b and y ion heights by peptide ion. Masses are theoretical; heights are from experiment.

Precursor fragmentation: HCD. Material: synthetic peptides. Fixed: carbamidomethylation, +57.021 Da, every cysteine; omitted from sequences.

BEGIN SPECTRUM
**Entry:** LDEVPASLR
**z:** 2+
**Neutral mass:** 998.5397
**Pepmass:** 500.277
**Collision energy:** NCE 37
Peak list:
175.119 ... 9 y1
229.118 ... 45 b2
272.166 ... 7 y5++
288.203 ... 1 y2
358.161 ... 23 b3
375.235 ... 3 y3
446.272 ... 5 y4
543.325 ... 100 y5
642.393 ... 11 y6
771.436 ... 15 y7
886.463 ... 11 y8
END SPECTRUM

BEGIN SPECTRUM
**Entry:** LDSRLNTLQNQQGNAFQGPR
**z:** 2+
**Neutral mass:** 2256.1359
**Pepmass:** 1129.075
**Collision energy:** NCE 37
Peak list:
175.119 ... 4 y1
229.118 ... 2 b2
272.172 ... 3 y2
329.193 ... 8 y3
457.252 ... 6 y4
472.251 ... 4 b4
585.336 ... 1 b5
604.320 ... 3 y5
675.357 ... 5 y6
699.378 ... 2 b6
789.400 ... 2 y7
827.419 ... 2 b15++
846.422 ... 7 y8
913.510 ... 3 b8
974.480 ... 5 y9
993.493 ... 6 b18++
1015.020 ... 100 y18++
1041.569 ... 5 b9
1042.019 ... 2 b19++
1102.539 ... 5 y10
1155.612 ... 3 b10
1216.582 ... 10 y11
1283.670 ... 2 b11
1344.640 ... 8 y12
1457.724 ... 5 y13
1468.750 ... 2 b13
1558.772 ... 2 y14
1672.815 ... 3 y15
END SPECTRUM

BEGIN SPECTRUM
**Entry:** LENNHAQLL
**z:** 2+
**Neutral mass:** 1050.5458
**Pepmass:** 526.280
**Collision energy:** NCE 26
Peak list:
132.102 ... 36 y1
243.134 ... 27 b2
245.186 ... 40 y2
404.191 ... 43 b7++
460.733 ... 37 b8++
608.279 ... 5 b5
679.316 ... 19 b6
807.374 ... 100 b7
809.426 ... 36 y7
920.458 ... 43 b8
938.469 ... 17 y8
END SPECTRUM

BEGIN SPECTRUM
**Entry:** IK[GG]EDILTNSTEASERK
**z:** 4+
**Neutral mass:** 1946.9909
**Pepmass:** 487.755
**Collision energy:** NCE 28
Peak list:
147.113 ... 3 y1
295.666 ... 3 y5++
300.653 ... 2 b4++
303.214 ... 3 y2
356.229 ... 5 b2
357.195 ... 1 b5++
374.851 ... 2 y10+++
410.712 ... 5 y7++
412.546 ... 4 y11+++
432.257 ... 2 y3
454.228 ... 14 y8++
464.261 ... 2 b7++
485.272 ... 2 b3
511.249 ... 30 y9++
519.289 ... 9 y4
561.773 ... 100 y10++
590.326 ... 13 y5
600.299 ... 32 b4
601.302 ... 7 b15+++
618.315 ... 30 y11++
674.857 ... 2 y12++
713.383 ... 64 b5
719.368 ... 11 y6
820.416 ... 8 y7
826.467 ... 10 b6
907.448 ... 11 y8
1021.491 ... 3 y9
END SPECTRUM

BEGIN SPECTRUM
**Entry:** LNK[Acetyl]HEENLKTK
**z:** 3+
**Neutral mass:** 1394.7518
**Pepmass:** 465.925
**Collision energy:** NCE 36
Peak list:
147.113 ... 43 y1
228.134 ... 14 b2
248.160 ... 100 y2
376.255 ... 31 y3
398.240 ... 13 b3
489.340 ... 13 y4
499.767 ... 30 y8++
535.299 ... 4 b4
584.820 ... 20 y9++
603.382 ... 15 y5
641.841 ... 20 y10++
732.425 ... 19 y6
793.384 ... 23 b6
861.468 ... 31 y7
907.427 ... 32 b7
998.527 ... 32 y8
END SPECTRUM

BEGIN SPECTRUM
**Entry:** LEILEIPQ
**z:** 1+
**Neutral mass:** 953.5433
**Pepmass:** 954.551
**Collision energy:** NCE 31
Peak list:
147.076 ... 6 y1
243.134 ... 64 b2
244.129 ... 80 y2
356.218 ... 100 b3
357.213 ... 10 y3
469.302 ... 38 b4
598.345 ... 49 b5
711.429 ... 3 b6
END SPECTRUM

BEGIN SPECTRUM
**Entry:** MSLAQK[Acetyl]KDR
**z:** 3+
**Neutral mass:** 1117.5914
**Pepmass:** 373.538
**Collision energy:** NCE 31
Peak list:
175.119 ... 36 y1
219.080 ... 7 b2
290.146 ... 18 y2
294.677 ... 6 y4++
358.706 ... 11 y5++
394.225 ... 89 y6++
418.241 ... 33 y3
450.767 ... 26 y7++
494.283 ... 34 y8++
588.346 ... 65 y4
716.405 ... 49 y5
787.442 ... 100 y6
900.526 ... 1 y7
END SPECTRUM

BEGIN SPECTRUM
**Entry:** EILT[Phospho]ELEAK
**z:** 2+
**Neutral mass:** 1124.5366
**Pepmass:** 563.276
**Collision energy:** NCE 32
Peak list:
147.113 ... 96 y1
218.150 ... 100 y2
243.134 ... 39 b2
347.193 ... 51 y3
460.277 ... 76 y4
589.319 ... 71 y5
770.333 ... 22 y6
883.417 ... 33 y7
996.501 ... 53 y8
END SPECTRUM

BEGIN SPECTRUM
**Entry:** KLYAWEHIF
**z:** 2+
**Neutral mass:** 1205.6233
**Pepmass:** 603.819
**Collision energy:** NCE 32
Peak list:
166.086 ... 14 y1
242.186 ... 16 b2
279.170 ... 19 y2
405.250 ... 8 b3
416.229 ... 31 y3
464.737 ... 100 b7++
476.287 ... 5 b4
521.279 ... 10 b8++
545.272 ... 11 y4
662.366 ... 6 b5
731.351 ... 13 y5
791.409 ... 49 b6
802.388 ... 14 y6
928.468 ... 67 b7
965.452 ... 48 y7
1041.552 ... 4 b8
1078.536 ... 24 y8
END SPECTRUM